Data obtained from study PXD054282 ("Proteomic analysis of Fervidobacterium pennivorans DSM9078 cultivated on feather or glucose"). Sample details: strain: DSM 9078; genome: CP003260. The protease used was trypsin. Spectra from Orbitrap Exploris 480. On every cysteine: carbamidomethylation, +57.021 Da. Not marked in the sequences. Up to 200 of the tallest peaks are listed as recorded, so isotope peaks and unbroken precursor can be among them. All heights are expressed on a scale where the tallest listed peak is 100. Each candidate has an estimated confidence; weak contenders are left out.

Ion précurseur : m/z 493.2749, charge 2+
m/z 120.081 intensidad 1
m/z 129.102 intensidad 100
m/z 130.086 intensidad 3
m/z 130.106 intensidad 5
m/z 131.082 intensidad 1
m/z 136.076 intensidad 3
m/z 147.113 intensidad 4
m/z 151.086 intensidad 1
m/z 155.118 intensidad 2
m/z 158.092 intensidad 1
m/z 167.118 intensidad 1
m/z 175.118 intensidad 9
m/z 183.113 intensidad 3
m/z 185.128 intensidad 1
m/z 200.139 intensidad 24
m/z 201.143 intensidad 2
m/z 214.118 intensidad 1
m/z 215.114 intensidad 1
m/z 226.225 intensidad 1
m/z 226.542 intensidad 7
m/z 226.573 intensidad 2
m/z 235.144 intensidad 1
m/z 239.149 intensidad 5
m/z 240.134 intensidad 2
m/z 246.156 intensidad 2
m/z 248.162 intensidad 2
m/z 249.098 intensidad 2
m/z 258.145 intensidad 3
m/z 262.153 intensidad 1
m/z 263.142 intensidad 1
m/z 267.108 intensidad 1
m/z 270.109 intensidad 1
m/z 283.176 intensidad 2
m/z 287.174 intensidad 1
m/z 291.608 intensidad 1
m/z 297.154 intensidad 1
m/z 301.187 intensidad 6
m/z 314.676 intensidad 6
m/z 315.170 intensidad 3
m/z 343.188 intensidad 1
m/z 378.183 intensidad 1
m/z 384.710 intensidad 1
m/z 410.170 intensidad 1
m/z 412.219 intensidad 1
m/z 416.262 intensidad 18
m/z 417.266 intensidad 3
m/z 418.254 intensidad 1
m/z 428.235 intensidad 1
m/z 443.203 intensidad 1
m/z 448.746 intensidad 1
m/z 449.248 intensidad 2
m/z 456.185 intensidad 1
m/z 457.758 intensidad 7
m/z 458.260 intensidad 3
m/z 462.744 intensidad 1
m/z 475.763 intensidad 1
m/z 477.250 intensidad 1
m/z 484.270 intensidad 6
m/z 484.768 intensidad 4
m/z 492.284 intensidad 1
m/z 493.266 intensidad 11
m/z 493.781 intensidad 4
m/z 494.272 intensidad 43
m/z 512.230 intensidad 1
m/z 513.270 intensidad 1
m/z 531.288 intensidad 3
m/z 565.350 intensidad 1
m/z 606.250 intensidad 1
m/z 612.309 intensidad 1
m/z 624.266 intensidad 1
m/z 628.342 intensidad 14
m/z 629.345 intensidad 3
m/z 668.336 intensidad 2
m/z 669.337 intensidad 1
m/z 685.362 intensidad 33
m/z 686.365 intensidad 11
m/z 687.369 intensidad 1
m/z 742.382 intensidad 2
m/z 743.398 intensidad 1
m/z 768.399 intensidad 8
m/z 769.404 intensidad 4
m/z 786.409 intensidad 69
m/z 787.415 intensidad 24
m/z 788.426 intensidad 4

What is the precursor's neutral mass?
984.535 Da = 2 × (m/z − 1.00728).

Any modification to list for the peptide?
No, there is none to report.

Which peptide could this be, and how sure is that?
1) AKTGPDGIAR (prob. 0.99)

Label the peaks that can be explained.
* 786.41 = y8
* 685.36 = y7
* 200.14 = b2
* 787.42 = y8 isotope
* 416.26 = y4
* 628.34 = y6
* 686.37 = y7 isotope
* 175.12 = y1
* 768.40 = y8-H2O
* 457.76 = y9^2
* 484.27 = parent-H2O^2
* 301.19 = b3
* 314.68 = y6^2
* 769.40 = y8-H2O isotope
* 484.77 = parent-H2O^2 isotope
* 417.27 = y4 isotope
* 458.26 = y9^2 isotope
* 183.11 = b2-NH3
* 531.29 = y5
* 629.35 = y6 isotope
* 283.18 = b3-H2O
* 201.14 = b2 isotope
* 668.34 = y7-NH3
* 246.16 = y2
* 185.13 = int. IA
* 448.75 = y9-H2O^2
* 158.09 = y1-NH3
* 669.34 = y7-NH3 isotope
* 687.37 = y7 2nd isotope
* 270.11 = int. GPD
* 343.19 = y7^2

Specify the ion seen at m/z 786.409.
m/z 786.409 represents y8, namely the last 8 residues (TGPDGIAR), charge 1+.

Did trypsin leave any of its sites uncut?
Count: 1. Location: after K2.

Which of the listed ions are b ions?
b2 and b3.

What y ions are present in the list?
y1, y2, y4, y5, y6, y7, y8 and y9.